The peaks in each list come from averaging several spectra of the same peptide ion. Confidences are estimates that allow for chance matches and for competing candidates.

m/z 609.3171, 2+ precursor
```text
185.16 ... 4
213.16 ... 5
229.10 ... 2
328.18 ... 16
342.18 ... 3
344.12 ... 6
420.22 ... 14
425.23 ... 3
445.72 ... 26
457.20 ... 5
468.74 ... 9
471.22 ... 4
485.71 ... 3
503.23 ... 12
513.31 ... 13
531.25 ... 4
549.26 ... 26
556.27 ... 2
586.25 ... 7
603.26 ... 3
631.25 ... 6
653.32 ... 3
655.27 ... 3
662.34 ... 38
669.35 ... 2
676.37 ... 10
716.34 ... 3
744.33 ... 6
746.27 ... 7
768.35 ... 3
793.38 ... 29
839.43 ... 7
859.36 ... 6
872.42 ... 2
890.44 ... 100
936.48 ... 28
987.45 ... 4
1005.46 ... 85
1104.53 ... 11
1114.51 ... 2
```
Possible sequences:
#1 LVDPMLEC[Carbamidomethyl]LK 99%
Modifications: carbamidomethylation on C8; Chemical formula: C53H92N12O16S2; Source protein: Phenylalanine/tyrosine ammonia-lyase (PAL1, Q8VXG7); Protein positions: 682-691; Taxon: Zea mays; Residues whose order the peaks leave open: C8-K10
Marked peaks:
ion	m/z
a2	185.16
b2	213.16
internal PM	229.10
b3	328.18
internal PML	342.18
internal DPM	344.12
y3	420.22
b4	425.23
y7^2+	445.72
internal DPML	457.20
internal PMLE	471.22
y8^2+	503.23
y4-H2O	531.25
y4	549.26
b5	556.27
internal PMLEC[Carbamidomethyl]	631.25
y5	662.34
b6	669.35
internal PMLEC[Carbamidomethyl]L	744.33
y6	793.38
y7-H2O	872.42
y7	890.44
y8-H2O	987.45
y8	1005.46
y9	1104.53

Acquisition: The sample originates from Zea mays. Fragmentation type: CID.